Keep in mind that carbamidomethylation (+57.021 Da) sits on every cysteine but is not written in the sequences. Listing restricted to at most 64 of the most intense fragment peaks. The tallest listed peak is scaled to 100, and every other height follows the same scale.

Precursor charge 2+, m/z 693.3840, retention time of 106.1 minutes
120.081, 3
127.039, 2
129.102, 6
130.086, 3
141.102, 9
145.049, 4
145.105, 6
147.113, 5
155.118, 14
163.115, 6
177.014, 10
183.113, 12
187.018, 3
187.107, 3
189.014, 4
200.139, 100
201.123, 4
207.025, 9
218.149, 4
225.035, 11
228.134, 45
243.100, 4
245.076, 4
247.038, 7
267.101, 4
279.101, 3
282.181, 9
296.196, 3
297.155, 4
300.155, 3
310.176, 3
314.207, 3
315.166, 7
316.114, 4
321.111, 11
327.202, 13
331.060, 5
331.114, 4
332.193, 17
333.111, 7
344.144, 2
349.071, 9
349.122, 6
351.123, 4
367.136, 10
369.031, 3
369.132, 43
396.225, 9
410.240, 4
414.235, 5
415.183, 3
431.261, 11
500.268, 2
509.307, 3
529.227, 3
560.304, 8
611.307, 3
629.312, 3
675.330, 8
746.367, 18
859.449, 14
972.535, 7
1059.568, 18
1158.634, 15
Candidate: NIVSLLADEVNAK, very high
Chemical formula: C60H104N16O21
Calculated mass: 1384.7562 Da
Intensity explained: 59%
Cleavages seen: 11 of 12
Peak annotations: 200.139: a2 | 228.134: b2 | 746.367: y7 | 1059.568: y10 | 332.193: y3 | 1158.634: y11 | 859.449: y8 | 327.202: b3 | 431.261: y4 | 396.225: b4-18 | 675.330: y6 | 560.304: y5 | 315.166: y3-17 | 972.535: y9 | 129.102: y1-18 | 414.235: b4 | 147.113: y1 | 218.149: y2 | 201.123: y2-17 | 316.114: internal-ADE | 245.076: internal-DE | 296.196: internal-SLL-18 | 187.107: internal-VS | 314.207: internal-SLL | 509.307: b5-18 | 310.176: b3-17 | 300.155: internal-LAD | 415.183: internal-ADEV | 130.086: y1-17 | 344.144: internal-DEV

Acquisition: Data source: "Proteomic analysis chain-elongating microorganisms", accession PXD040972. The proteins underwent trypsin digestion. Recorded with HCD fragmentation (instrument: Q Exactive).